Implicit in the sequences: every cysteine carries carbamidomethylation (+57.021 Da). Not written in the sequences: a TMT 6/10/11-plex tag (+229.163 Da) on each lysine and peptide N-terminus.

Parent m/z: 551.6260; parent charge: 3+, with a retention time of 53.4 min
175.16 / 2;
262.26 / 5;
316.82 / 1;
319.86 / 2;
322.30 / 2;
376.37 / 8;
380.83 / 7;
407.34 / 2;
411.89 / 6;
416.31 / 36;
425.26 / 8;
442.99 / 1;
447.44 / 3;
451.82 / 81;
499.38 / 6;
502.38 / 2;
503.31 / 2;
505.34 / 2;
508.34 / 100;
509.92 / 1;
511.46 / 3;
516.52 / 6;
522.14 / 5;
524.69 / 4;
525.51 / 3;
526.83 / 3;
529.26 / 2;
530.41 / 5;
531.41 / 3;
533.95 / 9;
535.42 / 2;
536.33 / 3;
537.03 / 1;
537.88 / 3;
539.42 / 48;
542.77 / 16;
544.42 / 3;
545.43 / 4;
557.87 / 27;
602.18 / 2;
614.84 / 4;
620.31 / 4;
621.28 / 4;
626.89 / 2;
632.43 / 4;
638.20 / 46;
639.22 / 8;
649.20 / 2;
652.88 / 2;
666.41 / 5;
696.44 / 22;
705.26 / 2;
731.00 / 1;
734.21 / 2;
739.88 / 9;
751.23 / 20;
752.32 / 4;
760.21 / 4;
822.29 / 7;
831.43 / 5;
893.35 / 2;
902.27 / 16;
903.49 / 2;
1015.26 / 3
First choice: CLEQAALVNYSR (confidence 99%)
Modified residues: only the fixed ones
Precursor error: +0.4 ppm
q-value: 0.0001
Taxon: Mus musculus
Measured neutral mass: 1651.856 Da
Fragment ions: y_2 (262.26), y_6^2 (376.37), y_7^2 (411.89), b_5^2 (416.31), y_3 (425.26), y_8^2 (447.44), b_6^2 (451.82), b_7^2 (508.34), y_9^2 (511.46), y_4-NH3 (522.14), y_4 (539.42), b_8^2 (557.87), b_9^2 (614.84), y_5-H2O (620.31), y_5-NH3 (621.28), y_5 (638.20), y_5+i (639.22), b_10^2 (696.44), b_11^2 (739.88), y_6 (751.23), y_6+i (752.32), b_4 (760.21), y_7 (822.29), b_5 (831.43), b_6 (902.27)

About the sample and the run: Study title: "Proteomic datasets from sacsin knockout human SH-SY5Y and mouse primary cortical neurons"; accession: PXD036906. The analysed material came from Mus musculus. Digestion was done with trypsin. The peptide ions were fragmented by CID. Fragment tolerance: 0.5 m/z.